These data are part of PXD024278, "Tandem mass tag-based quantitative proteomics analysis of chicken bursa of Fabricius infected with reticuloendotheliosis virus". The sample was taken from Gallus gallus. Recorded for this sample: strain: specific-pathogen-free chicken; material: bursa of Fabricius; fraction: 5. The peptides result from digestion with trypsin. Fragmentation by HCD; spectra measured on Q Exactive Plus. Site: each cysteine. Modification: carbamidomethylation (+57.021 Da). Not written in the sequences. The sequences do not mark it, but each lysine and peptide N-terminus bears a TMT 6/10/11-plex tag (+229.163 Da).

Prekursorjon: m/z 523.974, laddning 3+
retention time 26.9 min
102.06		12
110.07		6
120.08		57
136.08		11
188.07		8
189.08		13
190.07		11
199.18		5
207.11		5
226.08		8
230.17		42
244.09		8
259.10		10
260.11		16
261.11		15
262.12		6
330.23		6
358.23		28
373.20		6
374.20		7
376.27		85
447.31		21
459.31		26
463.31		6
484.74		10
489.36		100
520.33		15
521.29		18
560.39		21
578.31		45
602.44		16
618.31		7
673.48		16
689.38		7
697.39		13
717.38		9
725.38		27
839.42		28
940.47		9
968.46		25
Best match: QYGFNEILK
ID confidence: secure
Chemical formula: C68[13C]8H118N14[15N]2O19
Calculated mass: 1568.8968 Da
Intensity explained: 69%
Backbone bonds with an ion: 8 of 8
Neutral mass: 1568.900 Da
Stretches of unproven order: none
Fragment annotation: 489.36 = y2; 376.27 = y1; 120.08 = F immonium; 578.31 = b3; 230.17 = tag ion; 358.23 = b1; 839.42 = b5; 725.38 = b4; 968.46 = b6; 521.29 = b2; 602.44 = y3; 697.39 = a4; 102.06 = E immonium; 136.08 = Y immonium; 940.47 = a6; 226.08 = internal-NE-H2O; 244.09 = internal-NE; 262.12 = internal-FN; 330.23 = a1